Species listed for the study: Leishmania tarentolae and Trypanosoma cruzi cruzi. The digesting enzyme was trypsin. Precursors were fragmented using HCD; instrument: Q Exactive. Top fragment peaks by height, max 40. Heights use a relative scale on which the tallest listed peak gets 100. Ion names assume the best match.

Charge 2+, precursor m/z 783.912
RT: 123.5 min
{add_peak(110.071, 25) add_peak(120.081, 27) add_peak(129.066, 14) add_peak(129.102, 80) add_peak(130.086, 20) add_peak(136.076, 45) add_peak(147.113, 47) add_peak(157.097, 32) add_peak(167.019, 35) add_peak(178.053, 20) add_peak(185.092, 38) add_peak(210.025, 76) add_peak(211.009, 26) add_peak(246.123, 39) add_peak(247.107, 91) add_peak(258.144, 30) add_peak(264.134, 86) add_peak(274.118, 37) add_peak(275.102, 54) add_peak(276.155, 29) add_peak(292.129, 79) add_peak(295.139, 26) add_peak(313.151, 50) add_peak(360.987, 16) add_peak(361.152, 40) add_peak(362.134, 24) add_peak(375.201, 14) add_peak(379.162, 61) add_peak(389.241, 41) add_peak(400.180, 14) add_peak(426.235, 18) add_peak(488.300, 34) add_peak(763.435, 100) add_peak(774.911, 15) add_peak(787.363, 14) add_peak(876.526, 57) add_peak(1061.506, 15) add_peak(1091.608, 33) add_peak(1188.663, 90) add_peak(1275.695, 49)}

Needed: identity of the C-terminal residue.
Residue: lysine (K).

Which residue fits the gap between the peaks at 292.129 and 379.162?
The gap comes to 87.033. The residue that fits is serine (S), residue mass 87.032.

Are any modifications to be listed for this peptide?
No reportable modification.

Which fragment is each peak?
imm(F) 120.081
internal GA 129.066
y1-H2O 129.102
y1-NH3 130.086
imm(Y) 136.076
y1 147.113
internal SP-CO 157.097
internal SP 185.092
y2-H2O 258.144
a2 264.134
b2-H2O 274.118
b2-NH3 275.102
y2 276.155
b2 292.129
internal PSQ-H2O 295.139
internal PSQ 313.151
b3-H2O 361.152
b3-NH3 362.134
internal GAFV 375.201
b3 379.162
y3 389.241
internal SPSQ 400.180
internal PSQI 426.235
y7 763.435
precursor-H2O²⁺ 774.911
b7-NH3 787.363
y8 876.526
b10-H2O 1061.506
y10 1091.608
y11 1188.663
y12 1275.695

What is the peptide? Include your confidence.
QYSPSQIGAFVLEK (confidence 99%)

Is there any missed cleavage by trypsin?
No missed cleavages.

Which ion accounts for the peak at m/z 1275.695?
The signal at m/z 1275.695 corresponds to y12, namely the last 12 residues (SPSQIGAFVLEK), charge 1+.

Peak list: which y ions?
y1, y2, y3, y7, y8, y10, y11 and y12.

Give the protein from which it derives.
Heat shock 70-related protein 1, mitochondrial, putative (LtaPh_3024921, A0A640KNM4, Leishmania tarentolae), residues 273 to 286 (not unique: other genes encoding it, 4).